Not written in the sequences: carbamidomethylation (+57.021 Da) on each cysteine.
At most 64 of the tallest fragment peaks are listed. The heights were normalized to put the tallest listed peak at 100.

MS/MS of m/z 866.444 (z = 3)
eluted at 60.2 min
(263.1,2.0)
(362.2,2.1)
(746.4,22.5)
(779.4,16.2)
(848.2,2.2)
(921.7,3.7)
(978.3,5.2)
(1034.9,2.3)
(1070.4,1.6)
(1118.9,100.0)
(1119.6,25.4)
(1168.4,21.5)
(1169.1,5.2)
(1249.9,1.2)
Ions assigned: {"1118.9": "y20^2", "746.4": "y20^3 or y13-H2O^2", "1168.4": "y21^2", "779.4": "y21^3", "978.3": "y17^2", "921.7": "y16^2", "1034.9": "y18^2", "848.2": "y15^2", "362.2": "b3", "263.1": "b2"}
Candidate sequences:
1. VYVPALIFGQLLT[-18.0106]SSNYDDDEKK [less likely, 10%]
2. VYVPALIFGQLLTSSNYD[-18.0106]DDEKK [less likely, 5%]
3. VYVPALIFGQLLTSSNYDD[-18.0106]DEKK [less likely, 5%]
4. VYVPALIFGQLLTSSNYDDD[-18.0106]EKK [less likely, 5%]

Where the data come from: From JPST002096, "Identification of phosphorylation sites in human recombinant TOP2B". The sample was prepared from Homo sapiens. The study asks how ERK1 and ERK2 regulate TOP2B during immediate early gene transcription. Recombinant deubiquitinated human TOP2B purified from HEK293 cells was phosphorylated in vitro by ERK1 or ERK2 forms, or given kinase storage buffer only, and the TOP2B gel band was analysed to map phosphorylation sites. In vitro kinase assay, SDS-PAGE, TOP2B band excised; in-gel reduction (TCEP), alkylation (iodoacetamide), trypsin digestion; nano C18 LC, 60 min gradient; LTQ-Orbitrap Velos Pro, positive mode, top-10 data-dependent CID; Mascot phosphosite search. Recorded for this sample: strain: HEK293 (protein source); material: recombinant deubiquitinated TOP2B protein, gel band; method: nano C18 LC-MS/MS, LTQ-Orbitrap Velos Pro, CID top-10. Proteins were digested with trypsin. Fragmentation = CID. Expect fragment mass errors of up to 0.5 m/z.